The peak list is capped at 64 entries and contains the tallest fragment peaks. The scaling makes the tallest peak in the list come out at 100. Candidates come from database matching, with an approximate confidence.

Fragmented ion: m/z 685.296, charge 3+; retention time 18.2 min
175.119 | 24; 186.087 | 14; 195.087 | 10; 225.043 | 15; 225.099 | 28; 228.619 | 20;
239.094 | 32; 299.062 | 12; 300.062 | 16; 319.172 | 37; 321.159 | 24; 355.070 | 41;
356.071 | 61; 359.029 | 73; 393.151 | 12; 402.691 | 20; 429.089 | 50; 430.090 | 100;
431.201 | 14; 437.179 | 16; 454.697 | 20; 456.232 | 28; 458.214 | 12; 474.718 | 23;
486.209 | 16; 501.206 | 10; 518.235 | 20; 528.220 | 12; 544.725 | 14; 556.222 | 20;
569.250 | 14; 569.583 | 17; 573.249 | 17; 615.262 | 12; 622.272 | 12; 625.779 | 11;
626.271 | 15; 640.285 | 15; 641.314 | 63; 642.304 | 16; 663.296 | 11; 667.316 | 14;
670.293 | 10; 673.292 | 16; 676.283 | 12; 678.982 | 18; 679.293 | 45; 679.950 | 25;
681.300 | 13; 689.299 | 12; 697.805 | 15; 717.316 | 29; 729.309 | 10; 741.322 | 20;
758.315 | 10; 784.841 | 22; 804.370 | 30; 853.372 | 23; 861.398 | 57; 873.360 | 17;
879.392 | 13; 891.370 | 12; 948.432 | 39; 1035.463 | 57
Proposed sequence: YGQHSSGSSQSSGYGQHGSR (99%)
PTMs: none
Formula: C82H120N30O33
Calculated monoisotopic mass: 2052.8634 Da
Intensity explained: 51%
Cleavages seen: 13 of 19
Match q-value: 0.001
Protein match: Filaggrin-2 (FLG2, Q5D862)
Measured neutral mass: 2052.866 Da
Interpreted peaks:
| m/z | ion |
|---|---|
| 175.12 | y1 |
| 319.17 | y3 |
| 456.23 | y4 |
| 228.62 | y4++ |
| 641.31 | y6 |
| 321.16 | y6++ |
| 804.37 | y7 |
| 402.69 | y7++ |
| 861.40 | y8 |
| 431.20 | y8++ |
| 948.43 | y9 |
| 474.72 | y9++ |
| 1035.46 | y10 |
| 518.24 | y10++ |
| 625.78 | y12++ |
| 697.81 | y14++ |
| 741.32 | y15++ |
| 784.84 | y16++ |
| 853.37 | y17++ |
| 569.25 | y17+++ |
| 486.21 | b4 |
| 689.30 | y14-NH3++ |
| 556.22 | b5-NH3 |
| 437.18 | b9-H2O++ |
| 501.21 | b10-H2O++ |
| 544.73 | b11-H2O++ |
| 458.21 | a4 |
| 679.29 | precursor-H2O+++ |
| 186.09 | int GQ |
| 195.09 | int HG |
| 225.10 | int HS |
| 569.58 | y17+++ iso1 |

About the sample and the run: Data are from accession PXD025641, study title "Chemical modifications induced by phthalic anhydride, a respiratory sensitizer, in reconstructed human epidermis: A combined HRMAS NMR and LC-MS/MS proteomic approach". The sample originates from Homo sapiens. Experimental condition: material: reconstructed human epidermis. Enzymatic digestion was performed using trypsin. The mass spectrometer was Q Exactive HF.